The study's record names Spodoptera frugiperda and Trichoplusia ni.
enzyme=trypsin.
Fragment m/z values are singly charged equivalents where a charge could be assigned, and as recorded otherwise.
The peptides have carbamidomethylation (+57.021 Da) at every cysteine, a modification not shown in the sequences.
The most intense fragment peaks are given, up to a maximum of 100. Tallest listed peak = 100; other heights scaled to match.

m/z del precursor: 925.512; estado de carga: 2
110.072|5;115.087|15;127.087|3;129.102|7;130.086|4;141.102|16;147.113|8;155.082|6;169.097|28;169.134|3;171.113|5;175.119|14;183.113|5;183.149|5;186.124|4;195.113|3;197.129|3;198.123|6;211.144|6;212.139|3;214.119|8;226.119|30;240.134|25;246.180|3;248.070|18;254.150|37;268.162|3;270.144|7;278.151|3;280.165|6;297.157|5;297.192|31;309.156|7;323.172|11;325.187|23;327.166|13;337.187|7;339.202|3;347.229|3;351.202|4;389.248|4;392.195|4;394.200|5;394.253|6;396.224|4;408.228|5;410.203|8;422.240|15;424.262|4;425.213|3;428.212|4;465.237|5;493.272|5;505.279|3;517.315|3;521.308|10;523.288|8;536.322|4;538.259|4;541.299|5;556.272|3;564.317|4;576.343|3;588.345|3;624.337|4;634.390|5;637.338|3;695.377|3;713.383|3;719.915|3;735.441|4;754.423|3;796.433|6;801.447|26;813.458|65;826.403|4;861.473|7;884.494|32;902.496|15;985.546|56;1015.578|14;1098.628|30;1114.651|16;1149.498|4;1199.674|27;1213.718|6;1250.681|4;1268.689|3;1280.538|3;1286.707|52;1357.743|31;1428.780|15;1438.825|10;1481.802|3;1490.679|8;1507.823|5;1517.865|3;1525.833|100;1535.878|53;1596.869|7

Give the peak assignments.
127.087 -> int(GP-CO), 129.102 -> a2, 141.102 -> int(PA-CO), 155.082 -> int(GP), 169.097 -> int(PA), 175.119 -> y1, 198.123 -> int(PQ-CO), 226.119 -> int(PQ), 240.134 -> int(APA), 254.150 -> b3, 270.144 -> int(TAP), 297.157 -> int(APQ), 297.192 -> a4, 323.172 -> int(GPAP), 325.187 -> b4, 327.166 -> int(PAAS), 337.187 -> int(PAPA), 389.248 -> y3, 422.240 -> b5, 425.213 -> int(PQAQ), 428.212 -> int(PAAST), 493.272 -> b6, 517.315 -> y4, 536.322 -> a7, 541.299 -> y10-NH3++, 564.317 -> b7, 588.345 -> y5, 796.433 -> y7-NH3, 813.458 -> y7, 884.494 -> y8, 985.546 -> y9, 1098.628 -> y10, 1199.674 -> y11, 1268.689 -> y12-H2O, 1286.707 -> y12, 1357.743 -> y13, 1428.780 -> y14, 1507.823 -> y15-H2O, 1525.833 -> y15, 1596.869 -> y16

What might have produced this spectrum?
- VGPAPAASTLTAPQAQTIR: 99%

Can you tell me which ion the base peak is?
That peak, m/z 1525.833, is y15: the last 15 residues (PAASTLTAPQAQTIR), charge 1+.

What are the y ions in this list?
y1, y3, y4, y5, y7, y8, y9, y10, y11, y12, y13, y14, y15 and y16.